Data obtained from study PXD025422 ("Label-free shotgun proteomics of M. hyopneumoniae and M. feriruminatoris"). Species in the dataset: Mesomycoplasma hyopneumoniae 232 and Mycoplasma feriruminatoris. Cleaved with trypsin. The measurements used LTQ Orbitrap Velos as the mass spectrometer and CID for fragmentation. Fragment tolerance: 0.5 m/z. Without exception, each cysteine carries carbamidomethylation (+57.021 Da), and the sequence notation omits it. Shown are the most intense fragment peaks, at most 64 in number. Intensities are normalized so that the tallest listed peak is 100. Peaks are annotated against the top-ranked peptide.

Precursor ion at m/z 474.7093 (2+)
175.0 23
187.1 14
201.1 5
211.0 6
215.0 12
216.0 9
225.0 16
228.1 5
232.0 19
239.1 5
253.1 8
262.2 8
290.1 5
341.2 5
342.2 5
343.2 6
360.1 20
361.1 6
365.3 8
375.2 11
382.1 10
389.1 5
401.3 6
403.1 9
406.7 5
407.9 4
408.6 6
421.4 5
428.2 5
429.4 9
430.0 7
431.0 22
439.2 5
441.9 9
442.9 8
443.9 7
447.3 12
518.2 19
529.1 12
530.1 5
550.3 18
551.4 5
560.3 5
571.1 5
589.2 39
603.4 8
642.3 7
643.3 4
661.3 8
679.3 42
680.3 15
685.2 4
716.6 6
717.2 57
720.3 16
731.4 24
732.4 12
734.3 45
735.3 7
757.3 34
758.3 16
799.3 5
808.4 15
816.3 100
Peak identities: a2 = 201.1 | b2-18 = 211.0 | y2 = 232.0 | y3-18 = 342.2 | y3-17 = 343.2 | y3 = 360.1 | b3 = 389.1 | b4 = 518.2 | y5 = 560.3 | b5 = 589.2 | b6 = 717.2 | y6 = 720.3 | b7-17 = 799.3 | b7 = 816.3
Sequence: DICEAQVN
Reliability: confident, 99%
Runners-up: nothing close
Mods: only the fixed ones | Calculated mass: 947.4018 Da | Protein: Complement C3 (C3, Q2UVX4) | Residues: 1155-1162 | Species: Bos taurus | Termini: one end was not made by the enzyme